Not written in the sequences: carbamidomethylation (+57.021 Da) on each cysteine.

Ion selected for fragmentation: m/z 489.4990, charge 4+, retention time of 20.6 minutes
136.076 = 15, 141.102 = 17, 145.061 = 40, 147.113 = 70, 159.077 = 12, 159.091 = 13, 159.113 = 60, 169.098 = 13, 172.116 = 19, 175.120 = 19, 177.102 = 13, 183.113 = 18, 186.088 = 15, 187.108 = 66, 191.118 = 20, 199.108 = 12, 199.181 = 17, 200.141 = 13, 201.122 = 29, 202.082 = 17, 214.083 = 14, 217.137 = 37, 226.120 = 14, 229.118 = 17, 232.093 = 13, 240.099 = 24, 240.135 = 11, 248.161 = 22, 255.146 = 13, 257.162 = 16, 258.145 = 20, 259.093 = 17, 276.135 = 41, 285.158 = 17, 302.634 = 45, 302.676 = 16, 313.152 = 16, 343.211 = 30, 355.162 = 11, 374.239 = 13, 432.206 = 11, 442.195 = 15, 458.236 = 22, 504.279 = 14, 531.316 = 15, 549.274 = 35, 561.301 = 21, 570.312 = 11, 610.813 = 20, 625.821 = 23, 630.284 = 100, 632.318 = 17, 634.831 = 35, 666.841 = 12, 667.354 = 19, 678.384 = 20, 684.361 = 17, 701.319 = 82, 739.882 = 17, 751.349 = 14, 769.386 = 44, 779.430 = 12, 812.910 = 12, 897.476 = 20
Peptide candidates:
  SGSVEQVEEIKHEEVQK (prob. 0.99)
Modified residues: none | Molecular formula: C82H135N23O32 | Monoisotopic mass: 1953.9643 Da | Bonds covered: 11 of 16 | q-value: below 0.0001 | From protein: Oncosphere protein tso22 (EmuJ_000962000, A0A068YHZ0) | Location: 149-165 | Species: Echinococcus multilocularis
Fragment matches:
ion	m/z
y1	147.113
y3	374.239
y5	632.318
y6	769.386
y7	897.476
y9++	570.312
y10++	634.831
y11++	684.361
y13++	812.910
b2	145.061
b3	232.093
y2-H2O	257.162
y2-NH3	258.145
y9-H2O++	561.301
y10-H2O++	625.821
y12-NH3++	739.882
b3-H2O	214.083
b4-H2O	313.152
b5-H2O	442.195

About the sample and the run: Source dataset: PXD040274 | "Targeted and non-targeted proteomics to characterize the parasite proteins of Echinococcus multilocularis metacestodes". The sample material stems from Echinococcus multilocularis. Recorded for this sample: material: metacestode vesicle tissue; method: nanoLC C18, Q Exactive, data-dependent label-free. Digest: trypsin. Method used for fragmentation: HCD.